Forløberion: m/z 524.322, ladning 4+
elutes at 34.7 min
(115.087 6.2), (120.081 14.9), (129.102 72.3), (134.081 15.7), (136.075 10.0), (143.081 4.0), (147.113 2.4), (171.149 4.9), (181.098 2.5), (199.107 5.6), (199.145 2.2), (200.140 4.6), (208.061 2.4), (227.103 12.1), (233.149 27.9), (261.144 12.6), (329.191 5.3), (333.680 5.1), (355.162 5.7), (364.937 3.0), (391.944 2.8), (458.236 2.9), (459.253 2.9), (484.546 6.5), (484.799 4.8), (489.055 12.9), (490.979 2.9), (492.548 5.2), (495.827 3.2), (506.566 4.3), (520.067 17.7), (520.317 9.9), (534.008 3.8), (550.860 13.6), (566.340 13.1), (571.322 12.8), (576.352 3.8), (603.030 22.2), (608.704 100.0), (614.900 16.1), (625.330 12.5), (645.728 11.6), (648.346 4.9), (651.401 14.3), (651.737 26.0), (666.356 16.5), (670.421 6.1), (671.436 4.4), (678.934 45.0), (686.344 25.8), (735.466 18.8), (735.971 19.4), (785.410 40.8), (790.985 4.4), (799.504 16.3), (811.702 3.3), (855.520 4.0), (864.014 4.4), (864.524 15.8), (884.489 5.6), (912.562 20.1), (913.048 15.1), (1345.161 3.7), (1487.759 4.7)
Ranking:
- AAKPEQIQKWIRTRKLK 99%
Modifications: none; Molecular formula: C95H164N30O23; Calculated monoisotopic mass: 2093.2586 Da; Matched intensity: 54%; Backbone bonds with an ion: 10 of 16; Taxon: Homo sapiens; Neutral mass: 2093.259 Da; Order not fixed by the main ion series: W10-L16
Assignments: a_2 (115.09), y_1-H2O (129.10), b_2 (143.08), y_1 (147.11), PEQ internal (355.16), y_16 4+ (506.57), precursor-NH3 4+ (520.07), precursor-NH3 4+ isotope (520.32), y_8 2+ (550.86), y_13 3+ (576.35), y_14 3+ (608.70), y_9 2+ (614.90), b_6 (625.33), y_15 3+ (651.40), y_15 3+ isotope (651.74), y_10-NH3 2+ (670.42), y_10 2+ (678.93), y_11 2+ (735.47), y_11 2+ isotope (735.97), y_12-NH3 2+ (790.99), y_12 2+ (799.50), y_13-NH3 2+ (855.52), y_14 2+ (912.56)

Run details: Origin (species): Homo sapiens. Peptides were generated by digestion with trypsin. Fragmentation | HCD.